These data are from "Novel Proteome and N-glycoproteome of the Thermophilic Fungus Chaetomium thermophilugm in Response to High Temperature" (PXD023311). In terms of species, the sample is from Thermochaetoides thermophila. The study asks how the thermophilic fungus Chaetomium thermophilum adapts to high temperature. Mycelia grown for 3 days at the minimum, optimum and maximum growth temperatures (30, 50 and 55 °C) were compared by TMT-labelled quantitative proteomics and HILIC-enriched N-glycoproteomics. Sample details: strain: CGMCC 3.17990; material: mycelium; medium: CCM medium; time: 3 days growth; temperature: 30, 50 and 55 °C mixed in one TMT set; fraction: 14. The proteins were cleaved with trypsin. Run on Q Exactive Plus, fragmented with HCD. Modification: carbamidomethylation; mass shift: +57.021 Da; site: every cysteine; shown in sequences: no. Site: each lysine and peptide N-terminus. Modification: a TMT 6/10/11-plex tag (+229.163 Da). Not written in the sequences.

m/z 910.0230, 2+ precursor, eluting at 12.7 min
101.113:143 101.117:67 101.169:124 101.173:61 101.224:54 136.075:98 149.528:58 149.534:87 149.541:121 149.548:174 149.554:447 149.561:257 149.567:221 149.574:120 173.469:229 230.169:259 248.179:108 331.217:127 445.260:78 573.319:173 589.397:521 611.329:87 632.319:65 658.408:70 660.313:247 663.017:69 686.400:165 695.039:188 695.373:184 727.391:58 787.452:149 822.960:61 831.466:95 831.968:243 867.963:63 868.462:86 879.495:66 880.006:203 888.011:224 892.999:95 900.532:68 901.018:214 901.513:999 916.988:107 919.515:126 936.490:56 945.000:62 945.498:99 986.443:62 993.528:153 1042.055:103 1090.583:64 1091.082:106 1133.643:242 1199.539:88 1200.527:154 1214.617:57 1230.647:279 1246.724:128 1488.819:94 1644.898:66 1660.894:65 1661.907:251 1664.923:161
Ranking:
  TNQITITNDKGR (firm, 99%)
Calculated monoisotopic mass: 1818.0365 Da | Backbone bonds with an ion: 8 of 11 | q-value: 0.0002 | Organism: Chaetomium thermophilum | Precursor neutral mass: 1818.031 Da
Fragment annotation: intact tag at 230.169; b1 at 331.217; b2 at 445.260; b3 at 573.319; y3 at 589.397; a4 at 658.408; b4 at 686.400; b5 at 787.452; b11^2+ at 822.960; b6 at 900.532; prec-H2O^2+ at 901.018; prec-NH3^2+ at 901.513; y6 at 919.515; y8 at 1133.643; b9 at 1230.647; y9 at 1246.724; y11 at 1488.819